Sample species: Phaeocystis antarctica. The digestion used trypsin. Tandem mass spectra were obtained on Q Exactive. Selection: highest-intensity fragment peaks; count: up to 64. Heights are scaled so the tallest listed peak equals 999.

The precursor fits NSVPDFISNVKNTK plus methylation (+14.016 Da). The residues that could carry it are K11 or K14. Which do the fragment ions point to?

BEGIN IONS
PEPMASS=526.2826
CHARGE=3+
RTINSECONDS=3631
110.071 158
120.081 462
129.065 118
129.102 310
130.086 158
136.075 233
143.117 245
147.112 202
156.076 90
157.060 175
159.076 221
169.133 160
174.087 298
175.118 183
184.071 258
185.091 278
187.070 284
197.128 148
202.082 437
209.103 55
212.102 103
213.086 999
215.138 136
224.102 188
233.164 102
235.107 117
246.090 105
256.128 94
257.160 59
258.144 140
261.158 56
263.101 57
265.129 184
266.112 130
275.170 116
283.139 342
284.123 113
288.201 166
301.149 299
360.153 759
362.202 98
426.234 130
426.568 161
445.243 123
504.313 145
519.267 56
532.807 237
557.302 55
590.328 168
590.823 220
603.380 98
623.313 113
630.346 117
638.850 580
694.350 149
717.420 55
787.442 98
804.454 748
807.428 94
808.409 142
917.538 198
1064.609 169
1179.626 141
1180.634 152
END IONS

NSVPDFISNVK[+14.0157]NTK, with K11 as the site. Evidence: y1 at 147.112 and y3 at 362.202. Fits K11. Does not fit K14.

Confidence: probable, 90%
Marked peaks: 120.081 = imm F | 129.102 = y1-H2O | 130.086 = y1-NH3 | 147.112 = y1 | 169.133 = VP-CO internal | 174.087 = a2 | 184.071 = b2-H2O | 185.091 = PD-CO internal | 197.128 = VP internal | 202.082 = b2 | 213.086 = PD internal | 233.164 = FI-CO internal | 235.107 = DF-CO internal | 257.160 = K[+14.0157]N internal | 261.158 = FI internal | 263.101 = DF internal | 283.139 = b3-H2O | 284.123 = b3-NH3 | 301.149 = b3 | 360.153 = PDF internal | 362.202 = y3 | 426.234 = y11³⁺ | 426.568 = y11³⁺ 13C | 504.313 = y4 | 532.807 = y9²⁺ | 603.380 = y5 | 638.850 = y11²⁺ | 717.420 = y6 | 804.454 = y7 | 917.538 = y8 | 1064.609 = y9 | 1179.626 = y10 | 1180.634 = y10 13C